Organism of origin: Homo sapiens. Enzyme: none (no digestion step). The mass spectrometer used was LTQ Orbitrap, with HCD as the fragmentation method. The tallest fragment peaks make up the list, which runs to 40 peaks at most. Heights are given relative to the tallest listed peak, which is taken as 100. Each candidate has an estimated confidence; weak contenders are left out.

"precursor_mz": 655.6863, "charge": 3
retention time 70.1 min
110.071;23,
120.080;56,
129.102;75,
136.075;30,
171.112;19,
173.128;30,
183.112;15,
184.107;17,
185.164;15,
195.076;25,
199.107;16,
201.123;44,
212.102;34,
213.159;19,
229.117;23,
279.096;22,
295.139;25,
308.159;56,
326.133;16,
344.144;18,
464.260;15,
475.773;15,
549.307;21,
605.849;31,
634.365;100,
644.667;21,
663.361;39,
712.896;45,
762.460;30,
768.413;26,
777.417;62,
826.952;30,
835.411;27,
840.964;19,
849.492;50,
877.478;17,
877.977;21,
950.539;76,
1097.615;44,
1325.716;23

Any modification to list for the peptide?
Modifications to report: none.

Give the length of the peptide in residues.
It contains 18 residues.

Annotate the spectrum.
ion	m/z
y4	464.260
y6	634.365
y7	762.460
y8	849.492
y9	950.539
y9++	475.773
y10	1097.615
y10++	549.307
y11++	605.849
y12	1325.716
y12++	663.361
y13++	712.896
y14++	777.417
y15++	826.952
y16++	877.478
b2	212.102
y14-H2O++	768.413
b2-NH3	195.076
b3-H2O	295.139
a2	184.107
int GL	171.112
int TV-CO	173.128
int TV-H2O	183.112
int PT	199.107
int TV	201.123
int VE	229.117
int EVD-H2O	326.133
int EVD	344.144
immonium F	120.080
y16++ M+1	877.977

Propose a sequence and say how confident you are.
NPTVEVDLFTSKGLFRAA
Certainty: confident, 99%

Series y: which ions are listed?
y4, y6, y7, y8, y9, y10, y11, y12, y13, y14, y15 and y16.